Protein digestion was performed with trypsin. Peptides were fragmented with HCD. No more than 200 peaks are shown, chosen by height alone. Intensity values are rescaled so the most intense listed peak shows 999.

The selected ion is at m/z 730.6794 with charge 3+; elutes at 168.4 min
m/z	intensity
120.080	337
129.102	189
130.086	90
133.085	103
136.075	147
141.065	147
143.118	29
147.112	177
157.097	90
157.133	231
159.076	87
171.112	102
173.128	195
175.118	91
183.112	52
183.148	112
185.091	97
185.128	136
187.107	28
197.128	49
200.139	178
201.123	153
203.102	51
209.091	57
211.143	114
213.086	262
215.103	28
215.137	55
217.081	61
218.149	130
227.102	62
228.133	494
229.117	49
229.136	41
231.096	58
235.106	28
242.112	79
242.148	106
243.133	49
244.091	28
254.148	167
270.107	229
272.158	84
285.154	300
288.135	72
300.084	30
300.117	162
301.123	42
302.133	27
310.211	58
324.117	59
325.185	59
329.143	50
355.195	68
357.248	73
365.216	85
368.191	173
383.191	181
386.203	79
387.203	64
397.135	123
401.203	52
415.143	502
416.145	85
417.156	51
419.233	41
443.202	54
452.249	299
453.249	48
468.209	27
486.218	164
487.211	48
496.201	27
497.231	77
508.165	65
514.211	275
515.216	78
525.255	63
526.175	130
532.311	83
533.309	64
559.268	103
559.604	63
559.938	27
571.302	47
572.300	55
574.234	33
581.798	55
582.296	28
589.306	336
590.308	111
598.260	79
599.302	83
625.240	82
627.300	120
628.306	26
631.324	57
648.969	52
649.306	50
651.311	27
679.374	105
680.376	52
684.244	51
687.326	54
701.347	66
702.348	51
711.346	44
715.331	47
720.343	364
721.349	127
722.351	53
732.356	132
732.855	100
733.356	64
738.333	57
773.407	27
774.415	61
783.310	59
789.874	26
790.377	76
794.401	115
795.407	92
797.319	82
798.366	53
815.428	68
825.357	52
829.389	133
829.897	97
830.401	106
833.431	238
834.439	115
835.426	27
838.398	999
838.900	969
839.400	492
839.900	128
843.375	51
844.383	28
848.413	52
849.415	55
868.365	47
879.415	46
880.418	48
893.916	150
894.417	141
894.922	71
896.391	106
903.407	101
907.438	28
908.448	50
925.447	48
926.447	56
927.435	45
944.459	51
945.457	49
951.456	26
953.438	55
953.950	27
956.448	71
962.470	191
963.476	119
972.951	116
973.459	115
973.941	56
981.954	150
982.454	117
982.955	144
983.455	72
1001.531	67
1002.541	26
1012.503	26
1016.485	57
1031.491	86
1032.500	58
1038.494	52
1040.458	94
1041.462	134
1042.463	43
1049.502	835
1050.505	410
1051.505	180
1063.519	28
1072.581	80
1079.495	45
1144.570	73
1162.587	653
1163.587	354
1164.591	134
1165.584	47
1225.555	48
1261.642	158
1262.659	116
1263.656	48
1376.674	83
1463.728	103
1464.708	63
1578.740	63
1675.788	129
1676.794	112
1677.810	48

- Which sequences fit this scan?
  1. [Carbamyl]-AIGTEPDSDVLSEIMHSFAK, 99%

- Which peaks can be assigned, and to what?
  {"120.080": "Imm-F", "129.102": "y1-H2O", "130.086": "y1-NH3", "141.065": "internal GT-H2O", "143.118": "internal IG-CO", "147.112": "y1", "159.076": "internal GT", "171.112": "internal IG", "183.112": "y3++", "185.091": "internal PD-CO", "187.107": "internal DV-CO", "200.139": "a2", "201.123": "y2-NH3", "203.102": "internal TE-CO", "209.091": "internal EP-H2O", "213.086": "internal PD", "215.103": "internal DV", "215.137": "internal EI-CO", "217.081": "internal SE", "218.149": "y2", "227.102": "internal EP", "228.133": "b2", "229.136": "b2 isotope", "231.096": "internal TE", "235.106": "internal SF", "243.133": "internal EI", "254.148": "internal IGT-H2O", "272.158": "internal IGT", "285.154": "b3", "300.117": "internal PDS", "301.123": "internal PDS isotope", "302.133": "internal SDV", "365.216": "y3", "368.191": "b4-H2O", "386.203": "b4", "401.203": "internal IGTE", "415.143": "internal PDSD", "416.145": "internal PDSD isotope", "443.202": "internal HSFA", "452.249": "y4", "453.249": "y4 isotope", "497.231": "b5-H2O", "514.211": "internal PDSDV", "515.216": "internal PDSDV isotope", "525.255": "y9++", "581.798": "y10++", "582.296": "y10++ isotope", "589.306": "y5", "590.308": "y5 isotope", "720.343": "y6", "721.349": "y6 isotope", "722.351": "y6 2nd isotope", "732.356": "y13++", "732.855": "y13++ isotope", "733.356": "y13++ 2nd isotope", "789.874": "y14++", "829.389": "y15-H2O++", "829.897": "y15-H2O++ isotope", "830.401": "y15-H2O++ 2nd isotope", "833.431": "y7", "834.439": "y7 isotope", "838.398": "y15++", "838.900": "y15++ isotope", "839.400": "y15++ 2nd isotope", "839.900": "y15++ 3rd isotope", "893.916": "y16-H2O++", "894.417": "y16-H2O++ isotope", "894.922": "y16-H2O++ 2nd isotope", "944.459": "y8-H2O", "945.457": "y8-H2O isotope", "953.438": "y17++", "962.470": "y8", "963.476": "y8 isotope", "972.951": "y18-H2O++", "973.459": "y18-H2O++ isotope", "981.954": "y18++", "982.454": "y18++ isotope", "982.955": "y18++ 2nd isotope", "983.455": "y18++ 3rd isotope", "1031.491": "y9-H2O", "1032.500": "y9-H2O isotope", "1038.494": "y19++", "1049.502": "y9", "1050.505": "y9 isotope", "1051.505": "y9 2nd isotope", "1144.570": "y10-H2O", "1162.587": "y10", "1163.587": "y10 isotope", "1164.591": "y10 2nd isotope", "1165.584": "y10 3rd isotope", "1376.674": "y12", "1578.740": "y14", "1675.788": "y15", "1676.794": "y15 isotope", "1677.810": "y15 2nd isotope"}

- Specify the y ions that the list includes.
  y1, y2, y3, y4, y5, y6, y7, y8, y9, y10, y12, y13, y14, y15, y17, y18 and y19.

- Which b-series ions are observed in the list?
  b2, b3 and b4.

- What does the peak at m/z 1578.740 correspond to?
  m/z 1578.740 = y14; the last 14 residues (DSDVLSEIMHSFAK), charge 1+.

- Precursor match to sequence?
  The calculated m/z is 730.6843, so the error is -6.7 ppm.